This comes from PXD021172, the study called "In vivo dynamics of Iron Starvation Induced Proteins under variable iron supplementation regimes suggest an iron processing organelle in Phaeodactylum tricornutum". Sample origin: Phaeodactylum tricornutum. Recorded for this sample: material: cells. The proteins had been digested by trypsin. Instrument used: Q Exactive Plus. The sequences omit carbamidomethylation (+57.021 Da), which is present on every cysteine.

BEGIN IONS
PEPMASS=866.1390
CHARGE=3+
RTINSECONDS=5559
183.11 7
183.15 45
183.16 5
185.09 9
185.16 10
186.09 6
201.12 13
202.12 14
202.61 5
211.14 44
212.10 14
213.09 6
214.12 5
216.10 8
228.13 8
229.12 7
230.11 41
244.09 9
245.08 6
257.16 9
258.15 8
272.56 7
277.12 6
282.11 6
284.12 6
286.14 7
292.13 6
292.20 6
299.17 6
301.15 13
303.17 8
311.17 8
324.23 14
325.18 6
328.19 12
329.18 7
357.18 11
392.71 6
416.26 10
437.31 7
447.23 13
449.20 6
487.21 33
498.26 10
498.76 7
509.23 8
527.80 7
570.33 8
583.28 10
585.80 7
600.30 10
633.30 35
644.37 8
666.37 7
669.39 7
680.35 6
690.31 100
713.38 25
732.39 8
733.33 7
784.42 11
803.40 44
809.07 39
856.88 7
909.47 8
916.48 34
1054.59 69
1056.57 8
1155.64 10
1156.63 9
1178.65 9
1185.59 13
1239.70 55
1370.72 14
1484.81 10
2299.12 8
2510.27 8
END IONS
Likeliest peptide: VLDVAAYVNPDSIPLILLGGESANR
Conf.: 90%
Modified residues: none
Chemical formula: C116H190N30O37
Mass error: +1.7 ppm
Bond coverage: 8 of 24
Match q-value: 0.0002
Source protein: NACHT domain-containing protein (PHATRDRAFT_49839, B7GC09)
Residues: 623-647
Species: Phaeodactylum tricornutum
Order not shown by the fragments: V1-D3, V4-Y7, V8-I13, P14-I16, G20-E21, S22-R25
Peak identities: [(185.16, "a(2)"), (228.13, "int(LGG)"), (244.09, "int(GGE)"), (286.14, "int(DVA)"), (311.17, "int(VNP)"), (324.23, "int(IPL)"), (328.19, "b(3)"), (357.18, "int(DVAA)"), (447.23, "y(4)"), (633.30, "y(6)"), (690.31, "y(7)"), (732.39, "b(7)"), (803.40, "y(8)"), (916.48, "y(9)"), (1239.70, "y(12)")]